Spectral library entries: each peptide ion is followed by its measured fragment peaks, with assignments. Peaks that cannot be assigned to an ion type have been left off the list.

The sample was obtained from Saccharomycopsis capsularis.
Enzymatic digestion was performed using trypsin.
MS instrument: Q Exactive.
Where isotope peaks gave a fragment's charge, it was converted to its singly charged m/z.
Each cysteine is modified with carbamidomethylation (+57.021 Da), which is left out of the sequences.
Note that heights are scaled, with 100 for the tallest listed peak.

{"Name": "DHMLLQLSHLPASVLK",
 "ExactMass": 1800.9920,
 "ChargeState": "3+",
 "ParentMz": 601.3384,
 "x": [101.071,110.071,129.102,130.086,147.112,169.097,217.137,223.155,225.097,235.082,238.117,242.150,245.132,251.149,253.092,256.127,260.196,355.196,366.123,384.132,432.769,468.279,497.216,610.300,614.384,727.465,738.354,851.442,864.521,920.455,938.465,1057.519,1075.533,1356.694,1425.722,1549.894,1801.987],
 "I": [7,70,22,27,36,7,9,5,24,10,13,7,9,5,100,11,20,11,7,38,5,5,19,14,67,13,14,12,9,8,9,10,13,8,14,8,7],
 "ann": ["immonium Q","immonium H","y1-H2O","y1-NH3","y1","internal-PA","internal-ML-CO","internal-HL-CO","a2","b2-H2O","internal-PAS-H2O","internal-LQ","internal-ML","internal-HL","b2","internal-PAS","y2","internal-PASV","b3-H2O","b3","y8++","internal-PASVL","b4","b5","y6","y7","b6","b7","y8","b8-H2O","b8","b9-H2O","b9","b12","b13-H2O","y14","precursor"]}
ID confidence: 0.99